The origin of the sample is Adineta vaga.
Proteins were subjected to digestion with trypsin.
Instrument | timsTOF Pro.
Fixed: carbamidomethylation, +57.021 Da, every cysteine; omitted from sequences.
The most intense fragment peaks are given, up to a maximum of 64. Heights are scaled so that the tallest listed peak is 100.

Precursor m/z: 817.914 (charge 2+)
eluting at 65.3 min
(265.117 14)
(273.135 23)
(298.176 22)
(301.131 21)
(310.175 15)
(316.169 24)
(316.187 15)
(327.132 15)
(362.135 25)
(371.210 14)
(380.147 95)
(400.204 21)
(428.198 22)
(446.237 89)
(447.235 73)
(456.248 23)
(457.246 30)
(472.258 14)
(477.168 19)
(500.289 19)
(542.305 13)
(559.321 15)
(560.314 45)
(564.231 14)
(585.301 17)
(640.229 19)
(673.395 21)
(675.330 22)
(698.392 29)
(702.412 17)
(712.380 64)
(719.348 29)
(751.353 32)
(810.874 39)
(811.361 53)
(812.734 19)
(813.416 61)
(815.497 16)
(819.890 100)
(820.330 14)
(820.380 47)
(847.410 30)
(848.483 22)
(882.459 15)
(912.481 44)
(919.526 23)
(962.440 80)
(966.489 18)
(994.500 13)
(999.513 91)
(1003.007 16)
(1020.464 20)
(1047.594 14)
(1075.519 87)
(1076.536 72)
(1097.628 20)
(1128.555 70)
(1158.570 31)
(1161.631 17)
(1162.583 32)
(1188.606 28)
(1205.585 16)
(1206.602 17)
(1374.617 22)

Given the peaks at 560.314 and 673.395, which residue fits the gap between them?
Here the gap is 113.081, a match for leucine or isoleucine (L/I) with its residue mass of 113.084.

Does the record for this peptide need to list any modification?
No modification to report.

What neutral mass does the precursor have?
1633.813 Da; that is (m/z − 1.00728) times 2.

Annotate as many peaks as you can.
y4 446.237, y5 559.321, y6 719.348, y7 847.410, y8 962.440, y9 1075.519, y10 1188.606, b3 316.187, b4 447.235, b5 560.314, b6 673.395, b3-H2O 298.176, b5-H2O 542.305

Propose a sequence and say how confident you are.
* TTLMIIDQCLPSSR 99%

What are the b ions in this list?
b3, b4, b5 and b6.

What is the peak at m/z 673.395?
mz=673.395; ion=b6; description=the first 6 residues (TTLMII), charge 1+